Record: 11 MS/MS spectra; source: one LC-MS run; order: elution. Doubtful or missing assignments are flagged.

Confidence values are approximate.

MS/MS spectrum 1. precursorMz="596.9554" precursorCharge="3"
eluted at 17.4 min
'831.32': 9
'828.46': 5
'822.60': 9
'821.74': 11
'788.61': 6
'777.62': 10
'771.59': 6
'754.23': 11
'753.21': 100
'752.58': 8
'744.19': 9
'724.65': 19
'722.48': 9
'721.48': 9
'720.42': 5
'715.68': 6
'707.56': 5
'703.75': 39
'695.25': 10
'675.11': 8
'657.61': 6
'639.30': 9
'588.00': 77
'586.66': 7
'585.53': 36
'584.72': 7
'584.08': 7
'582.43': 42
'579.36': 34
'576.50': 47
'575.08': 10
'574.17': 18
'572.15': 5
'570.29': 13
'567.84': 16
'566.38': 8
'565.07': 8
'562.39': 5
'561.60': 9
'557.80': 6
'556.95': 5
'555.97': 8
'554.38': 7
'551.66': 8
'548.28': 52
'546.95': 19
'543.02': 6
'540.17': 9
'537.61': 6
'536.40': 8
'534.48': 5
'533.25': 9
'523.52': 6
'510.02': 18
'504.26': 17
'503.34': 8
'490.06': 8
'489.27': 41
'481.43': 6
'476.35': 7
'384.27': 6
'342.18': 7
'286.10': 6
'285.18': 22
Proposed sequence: FHVEEEGK[Carbamidomethyl]GKDASGNK (prob. 0.20); FHVEEEGKGK[Carbamidomethyl]DASGNK (prob. 0.20); FHVEEEGKGKD[Carbamidomethyl]ASGNK (prob. 0.05); [Carbamidomethyl]-FHVEEEGKGKDASGNK (prob. 0.05); none of these (prob. 0.50)
The peaks do not settle the modification site.
Peak labels for the first candidate: b2 (285.18); b3 (384.27); y5 (476.35); y9^2 (481.43); y10^2 (510.02); y15^3 or b15^3 (548.28); y11^2 or y6-NH3 (574.17); y12^2 (639.30); y13^2 (703.75); y14^2 (753.21); y15^2 or b15^2 (821.74); b7 (828.46)

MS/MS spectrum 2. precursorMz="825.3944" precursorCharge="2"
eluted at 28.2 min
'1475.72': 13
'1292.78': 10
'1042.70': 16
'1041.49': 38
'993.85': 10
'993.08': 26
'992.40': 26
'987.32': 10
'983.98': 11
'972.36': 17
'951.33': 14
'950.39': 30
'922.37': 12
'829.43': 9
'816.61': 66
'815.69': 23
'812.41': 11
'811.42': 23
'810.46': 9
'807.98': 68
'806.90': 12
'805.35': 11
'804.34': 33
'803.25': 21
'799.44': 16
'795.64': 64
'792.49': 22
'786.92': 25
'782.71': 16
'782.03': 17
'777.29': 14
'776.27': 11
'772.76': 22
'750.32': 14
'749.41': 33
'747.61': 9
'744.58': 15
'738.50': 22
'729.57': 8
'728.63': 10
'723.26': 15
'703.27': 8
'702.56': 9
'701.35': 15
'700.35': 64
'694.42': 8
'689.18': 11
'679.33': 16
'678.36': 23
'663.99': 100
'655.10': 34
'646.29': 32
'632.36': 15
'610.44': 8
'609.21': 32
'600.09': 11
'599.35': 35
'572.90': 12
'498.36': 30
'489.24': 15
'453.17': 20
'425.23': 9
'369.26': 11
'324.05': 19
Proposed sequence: [Carbamidomethyl]-HEERPDEHGFIAR (prob. 0.45); H[Carbamidomethyl]EERPDEHGFIAR (prob. 0.40); none of these (prob. 0.15)
The peaks do not settle the modification site.
Peak labels for the first candidate: b2 (324.05); a3 (425.23); b3 (453.17); y4-NH3 (489.24); b9^2 (572.90); y10^2 (599.35); b4 (609.21); b10^2 (646.29); y11^2 (663.99); a5 (678.36); y6 (700.35); y6 isotope (701.35); y12^2 (728.63); b12^2 (738.50); b6-H2O (803.25); b6-NH3 (804.34); b6-NH3 isotope (805.35); y7-H2O (811.42); precursor-H2O^2 (816.61); y7 (829.43); a7 (922.37); b7 (950.39); b7 isotope (951.33); y9 (1041.49); b12 (1475.72)

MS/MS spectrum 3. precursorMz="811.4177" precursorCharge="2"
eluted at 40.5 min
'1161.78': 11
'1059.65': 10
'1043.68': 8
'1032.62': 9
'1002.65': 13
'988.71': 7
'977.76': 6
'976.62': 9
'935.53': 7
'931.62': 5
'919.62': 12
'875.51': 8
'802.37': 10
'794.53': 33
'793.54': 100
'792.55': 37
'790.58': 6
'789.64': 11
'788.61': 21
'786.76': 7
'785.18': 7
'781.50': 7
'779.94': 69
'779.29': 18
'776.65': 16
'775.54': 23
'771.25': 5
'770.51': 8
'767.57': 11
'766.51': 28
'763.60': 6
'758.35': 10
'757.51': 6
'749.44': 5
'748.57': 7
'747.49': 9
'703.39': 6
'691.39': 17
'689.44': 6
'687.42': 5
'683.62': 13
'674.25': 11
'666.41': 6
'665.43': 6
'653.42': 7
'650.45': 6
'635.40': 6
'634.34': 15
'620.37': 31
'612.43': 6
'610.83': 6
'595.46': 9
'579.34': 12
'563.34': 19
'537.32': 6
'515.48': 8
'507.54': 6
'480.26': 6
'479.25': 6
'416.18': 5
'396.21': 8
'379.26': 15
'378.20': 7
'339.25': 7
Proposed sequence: no reliable match

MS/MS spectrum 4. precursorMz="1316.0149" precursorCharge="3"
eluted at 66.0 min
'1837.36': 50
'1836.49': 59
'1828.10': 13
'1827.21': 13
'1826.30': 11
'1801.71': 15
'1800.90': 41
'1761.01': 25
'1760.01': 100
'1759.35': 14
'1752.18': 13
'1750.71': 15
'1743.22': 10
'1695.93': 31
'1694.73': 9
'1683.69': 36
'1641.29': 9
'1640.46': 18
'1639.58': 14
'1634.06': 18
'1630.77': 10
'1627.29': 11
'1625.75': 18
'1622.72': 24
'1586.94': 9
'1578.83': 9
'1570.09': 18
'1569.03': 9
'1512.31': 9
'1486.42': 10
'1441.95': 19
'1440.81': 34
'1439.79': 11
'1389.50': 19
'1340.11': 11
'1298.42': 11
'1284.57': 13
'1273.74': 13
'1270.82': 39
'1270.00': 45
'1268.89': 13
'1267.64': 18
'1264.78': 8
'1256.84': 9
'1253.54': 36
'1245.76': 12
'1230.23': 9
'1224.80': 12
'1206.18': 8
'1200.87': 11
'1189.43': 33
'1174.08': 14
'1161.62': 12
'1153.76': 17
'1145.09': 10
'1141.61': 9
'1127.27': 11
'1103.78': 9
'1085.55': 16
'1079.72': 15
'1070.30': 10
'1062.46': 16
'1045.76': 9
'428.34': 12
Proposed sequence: HHAAYVN[Deamidated]NLNATEEKYHEALAKGDVTTQVALQPALK (prob. 0.30); HHAAYVNN[Deamidated]LNATEEKYHEALAKGDVTTQVALQPALK (prob. 0.25); HHAAYVNNLN[Deamidated]ATEEKYHEALAKGDVTTQVALQPALK (prob. 0.25); none of these (prob. 0.20)
The peaks do not settle the modification site.
Peak labels for the first candidate: y4 (428.34); y20^2 (1045.76); b18^2 (1062.46); y21^2 (1127.27); b20-H2O^2 (1145.09); b21^2 (1189.43); b33^3 (1206.18); y34^3 (1224.80); b22^2 (1253.54); b35^3 (1267.64); b24^2 (1340.11); b25^2 (1389.50); b26^2 (1439.79); y14 (1440.81); y14 isotope (1441.95); y15 (1569.03); b30^2 (1639.58); y31^2 (1683.69); b31^2 (1695.93); b32^2 (1760.01); y33^2 (1800.90); y34^2 (1836.49)

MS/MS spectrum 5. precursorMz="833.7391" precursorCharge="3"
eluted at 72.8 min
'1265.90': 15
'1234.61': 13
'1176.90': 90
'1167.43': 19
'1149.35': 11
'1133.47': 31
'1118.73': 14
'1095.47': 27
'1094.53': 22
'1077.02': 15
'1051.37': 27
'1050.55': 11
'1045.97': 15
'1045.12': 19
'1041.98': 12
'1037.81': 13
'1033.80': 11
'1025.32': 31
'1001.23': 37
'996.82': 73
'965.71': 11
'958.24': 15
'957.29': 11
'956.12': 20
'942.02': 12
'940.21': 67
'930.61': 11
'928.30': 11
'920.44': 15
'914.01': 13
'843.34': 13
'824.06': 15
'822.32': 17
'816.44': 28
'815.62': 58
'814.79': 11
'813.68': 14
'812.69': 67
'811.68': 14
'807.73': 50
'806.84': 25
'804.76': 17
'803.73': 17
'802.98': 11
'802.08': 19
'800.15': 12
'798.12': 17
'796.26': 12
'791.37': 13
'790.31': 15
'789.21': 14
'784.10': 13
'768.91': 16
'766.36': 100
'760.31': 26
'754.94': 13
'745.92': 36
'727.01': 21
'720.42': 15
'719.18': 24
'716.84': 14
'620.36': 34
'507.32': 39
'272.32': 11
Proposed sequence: SDPVVSYR[Deamidated]ETVSEESNVLC[Carbamidomethyl]LSK (prob. 0.35); SDPVVSYRETVSEESN[Deamidated]VLC[Carbamidomethyl]LSK (prob. 0.10); SDPVVSYRETVSEESNVLC[Carbamidomethyl]LSK isolated at M+1 (prob. 0.05); none of these (prob. 0.50)
Peak labels for the first candidate: y4 (507.32); y5 (620.36); y20^3 (766.36); b14^2 (790.31); y14^2 (798.12); y8 (920.44); b17^2 (940.21); y16^2 (958.24); b18^2 (996.82); y17^2 (1001.23); y18^2 (1051.37); b19^2 (1077.02); b20^2 (1133.47); y20^2 (1149.35); b21^2 (1176.90); b11 (1234.61)

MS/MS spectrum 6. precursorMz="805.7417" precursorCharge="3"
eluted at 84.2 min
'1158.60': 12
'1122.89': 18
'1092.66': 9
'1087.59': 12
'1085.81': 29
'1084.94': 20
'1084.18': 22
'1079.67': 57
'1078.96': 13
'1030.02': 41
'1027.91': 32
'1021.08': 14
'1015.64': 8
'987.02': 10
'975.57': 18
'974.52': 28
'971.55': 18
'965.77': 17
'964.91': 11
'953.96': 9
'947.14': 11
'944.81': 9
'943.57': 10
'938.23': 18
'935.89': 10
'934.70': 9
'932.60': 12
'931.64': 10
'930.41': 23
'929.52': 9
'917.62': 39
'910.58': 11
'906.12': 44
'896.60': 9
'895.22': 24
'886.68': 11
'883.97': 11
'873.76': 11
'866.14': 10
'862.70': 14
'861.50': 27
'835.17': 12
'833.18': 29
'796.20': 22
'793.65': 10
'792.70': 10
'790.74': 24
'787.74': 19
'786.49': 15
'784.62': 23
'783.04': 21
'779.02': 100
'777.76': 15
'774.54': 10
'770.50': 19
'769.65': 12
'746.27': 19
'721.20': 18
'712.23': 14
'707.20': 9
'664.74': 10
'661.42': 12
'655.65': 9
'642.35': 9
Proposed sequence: RQNKDLMELQ[Deamidated]ALIDSHFEAR (prob. 0.65); RQN[Deamidated]KDLMELQALIDSHFEAR (prob. 0.20); RQ[Deamidated]NKDLMELQALIDSHFEAR (prob. 0.10)
The peaks do not settle the modification site.
Peak labels for the first candidate: b5 or y5-NH3 (642.35); y6 (746.27); y7 (861.50); y8 (974.52); y8 isotope (975.57); b8 (1015.64); b17^2 (1021.08); b18^2 (1085.81); y9 (1087.59); y10 (1158.60)

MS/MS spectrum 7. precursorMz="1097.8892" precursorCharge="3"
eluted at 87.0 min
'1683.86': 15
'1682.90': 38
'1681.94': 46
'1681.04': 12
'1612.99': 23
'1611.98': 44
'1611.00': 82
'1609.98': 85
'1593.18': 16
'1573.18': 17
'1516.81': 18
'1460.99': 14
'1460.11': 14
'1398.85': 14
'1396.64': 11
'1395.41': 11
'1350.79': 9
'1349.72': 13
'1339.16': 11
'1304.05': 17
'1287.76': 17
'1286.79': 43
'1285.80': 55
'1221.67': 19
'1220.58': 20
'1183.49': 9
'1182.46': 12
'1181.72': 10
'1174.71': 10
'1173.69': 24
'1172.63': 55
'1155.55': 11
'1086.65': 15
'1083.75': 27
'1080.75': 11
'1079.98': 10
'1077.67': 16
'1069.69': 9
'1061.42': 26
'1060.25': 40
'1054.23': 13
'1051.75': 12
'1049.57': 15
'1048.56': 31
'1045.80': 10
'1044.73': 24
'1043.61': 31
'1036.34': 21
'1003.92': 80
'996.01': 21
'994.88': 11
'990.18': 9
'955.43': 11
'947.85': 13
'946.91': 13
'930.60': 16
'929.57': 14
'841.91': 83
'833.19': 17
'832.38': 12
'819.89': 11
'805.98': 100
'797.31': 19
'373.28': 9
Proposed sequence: AKYGKDATN[Deamidated]VGDEGGFAPNILENNEALELLK (prob. 0.50); AKYGKDATNVGDEGGFAPN[Deamidated]ILENNEALELLK (prob. 0.10); none of these (prob. 0.40)
The peaks do not settle the modification site.
Peak labels for the first candidate: y3 (373.28); b17-H2O^2 (833.19); b17^2 (841.91); y8 (929.57); b20^2 (1003.92); y19^2 (1036.34); y9 (1043.61); y9 isotope (1044.73); b21-H2O^2 (1051.75); y10 (1172.63); y10 isotope (1173.69); b23^2 (1182.46); y11 (1285.80); y11 isotope (1286.79); b25^2 (1304.05); b26^2 (1339.16); y12 (1398.85); b29^2 (1516.81); y14 (1609.98); y15 (1681.04)

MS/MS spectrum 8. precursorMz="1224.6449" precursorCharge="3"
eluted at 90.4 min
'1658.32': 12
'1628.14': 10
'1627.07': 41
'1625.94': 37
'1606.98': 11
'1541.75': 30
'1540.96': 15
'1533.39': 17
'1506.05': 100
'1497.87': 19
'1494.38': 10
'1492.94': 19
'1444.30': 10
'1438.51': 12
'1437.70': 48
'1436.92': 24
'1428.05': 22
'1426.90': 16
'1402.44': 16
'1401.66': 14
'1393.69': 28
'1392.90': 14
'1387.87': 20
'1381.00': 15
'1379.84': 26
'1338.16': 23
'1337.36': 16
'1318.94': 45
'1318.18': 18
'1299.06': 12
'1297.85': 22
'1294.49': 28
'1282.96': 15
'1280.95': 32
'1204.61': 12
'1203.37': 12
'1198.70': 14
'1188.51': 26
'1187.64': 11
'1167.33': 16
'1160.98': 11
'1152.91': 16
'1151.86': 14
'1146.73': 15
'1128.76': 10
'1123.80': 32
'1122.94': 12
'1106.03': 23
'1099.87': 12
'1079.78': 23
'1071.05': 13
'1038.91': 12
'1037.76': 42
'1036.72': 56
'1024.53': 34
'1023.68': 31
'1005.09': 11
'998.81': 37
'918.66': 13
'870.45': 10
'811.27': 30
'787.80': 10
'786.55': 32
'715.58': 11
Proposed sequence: SSLATMAHAQSLVEAQPNVDKLVEDHLAVQSLIR isolated at M+1 (prob. 0.85); none of these (prob. 0.15)
Peak labels: y6 (715.58); y7 (786.55); y14^2 (811.27); b9 (870.45); b10 (998.81); y18^2 (1023.68); y9 (1036.72); y9 isotope (1037.76); b22^2 (1146.73); y10 (1151.86); b12 (1198.70); y11 (1280.95); b13 (1297.85); b25^2 (1318.18); y24^2 (1337.36); y12 (1379.84); y12 isotope (1381.00); y25^2 (1401.66); b14 (1426.90); y26^2 (1436.92); y13 (1492.94); b15 (1497.87); y28^2 (1540.96); b16 (1625.94); b31-H2O^2 (1627.07)

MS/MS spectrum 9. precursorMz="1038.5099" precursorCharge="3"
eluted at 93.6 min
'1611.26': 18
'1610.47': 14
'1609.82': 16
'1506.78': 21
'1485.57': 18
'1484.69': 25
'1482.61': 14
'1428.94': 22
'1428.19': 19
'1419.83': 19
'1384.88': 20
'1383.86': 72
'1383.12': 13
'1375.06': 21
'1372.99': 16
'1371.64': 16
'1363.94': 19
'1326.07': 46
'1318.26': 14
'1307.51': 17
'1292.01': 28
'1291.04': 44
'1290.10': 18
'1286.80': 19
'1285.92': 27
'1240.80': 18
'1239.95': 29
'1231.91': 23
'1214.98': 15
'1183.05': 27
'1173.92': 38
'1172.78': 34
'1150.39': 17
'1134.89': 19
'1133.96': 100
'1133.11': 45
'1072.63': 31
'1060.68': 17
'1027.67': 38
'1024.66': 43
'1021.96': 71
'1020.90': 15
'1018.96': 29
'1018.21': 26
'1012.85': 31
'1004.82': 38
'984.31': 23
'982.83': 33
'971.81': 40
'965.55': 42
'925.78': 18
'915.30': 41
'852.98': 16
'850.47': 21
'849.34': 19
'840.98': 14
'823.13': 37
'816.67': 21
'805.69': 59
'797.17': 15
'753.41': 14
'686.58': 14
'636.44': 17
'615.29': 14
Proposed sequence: not identified

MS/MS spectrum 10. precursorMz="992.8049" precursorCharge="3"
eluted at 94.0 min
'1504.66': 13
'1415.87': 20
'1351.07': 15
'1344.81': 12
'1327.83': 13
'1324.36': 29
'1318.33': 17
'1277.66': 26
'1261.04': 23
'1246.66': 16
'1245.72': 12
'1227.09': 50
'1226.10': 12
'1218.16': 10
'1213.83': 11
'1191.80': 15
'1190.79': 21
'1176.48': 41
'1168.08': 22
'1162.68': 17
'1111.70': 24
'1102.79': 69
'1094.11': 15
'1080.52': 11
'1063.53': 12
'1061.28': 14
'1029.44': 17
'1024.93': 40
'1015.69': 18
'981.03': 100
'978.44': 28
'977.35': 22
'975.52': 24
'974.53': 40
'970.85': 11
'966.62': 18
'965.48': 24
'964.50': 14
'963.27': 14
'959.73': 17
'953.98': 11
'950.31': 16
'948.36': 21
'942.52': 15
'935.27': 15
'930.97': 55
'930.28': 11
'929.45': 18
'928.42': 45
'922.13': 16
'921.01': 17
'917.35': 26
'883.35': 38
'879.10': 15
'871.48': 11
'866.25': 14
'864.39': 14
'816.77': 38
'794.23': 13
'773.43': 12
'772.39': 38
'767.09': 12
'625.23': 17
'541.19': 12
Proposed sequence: DPTN[Deamidated]IKWGEAGAEYVVESTGVFTTM[Oxidation]EK (prob. 0.65); none of these (prob. 0.35)
Peak labels: y5 (625.23); y6 (772.39); y6 isotope (773.43); b15^2 (816.77); y7 (871.48); y8 (928.42); y8 isotope (929.45); b17^2 (930.97); b18^2 (974.53); b19^2 (1024.93); y9 (1029.44); y20^2 (1061.28); b21^2 (1102.79); b22^2 (1176.48); y22^2 or b23-H2O^2 (1218.16); b23^2 (1227.09); y11 (1245.72); b24^2 (1277.66); y12 (1344.81); b25^2 (1351.07); b26^2 (1415.87)

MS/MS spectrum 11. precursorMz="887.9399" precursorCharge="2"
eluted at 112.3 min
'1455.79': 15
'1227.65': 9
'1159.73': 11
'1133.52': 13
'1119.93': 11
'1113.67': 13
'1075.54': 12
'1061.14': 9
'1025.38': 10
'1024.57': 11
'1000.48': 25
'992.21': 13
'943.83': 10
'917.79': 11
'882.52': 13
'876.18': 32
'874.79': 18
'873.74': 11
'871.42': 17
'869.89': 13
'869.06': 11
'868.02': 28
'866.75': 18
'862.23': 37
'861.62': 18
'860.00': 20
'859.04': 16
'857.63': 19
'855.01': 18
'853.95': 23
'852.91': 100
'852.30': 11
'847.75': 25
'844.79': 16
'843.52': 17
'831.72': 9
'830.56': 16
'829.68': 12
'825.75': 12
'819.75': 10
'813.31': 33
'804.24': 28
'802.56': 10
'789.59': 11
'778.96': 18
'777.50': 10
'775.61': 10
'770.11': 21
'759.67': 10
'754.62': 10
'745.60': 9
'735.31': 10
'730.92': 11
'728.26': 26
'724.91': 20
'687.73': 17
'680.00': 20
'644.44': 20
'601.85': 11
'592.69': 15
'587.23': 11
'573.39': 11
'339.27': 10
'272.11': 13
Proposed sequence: [Carbamidomethyl]-AISEELDNALNDITSL (prob. 0.30); none of these (prob. 0.70)
Peak labels: b5 (587.23); y7 (775.61); b9 (1000.48); y10 (1075.54); b10 (1113.67); b11 (1227.65); b13 (1455.79)

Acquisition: The origin of the sample is Mus musculus. The peptides result from digestion with trypsin. Spectra were acquired by CID fragmentation; the instrument was LTQ Orbitrap Elite. The fragment scans are low resolution (about ±0.5 m/z).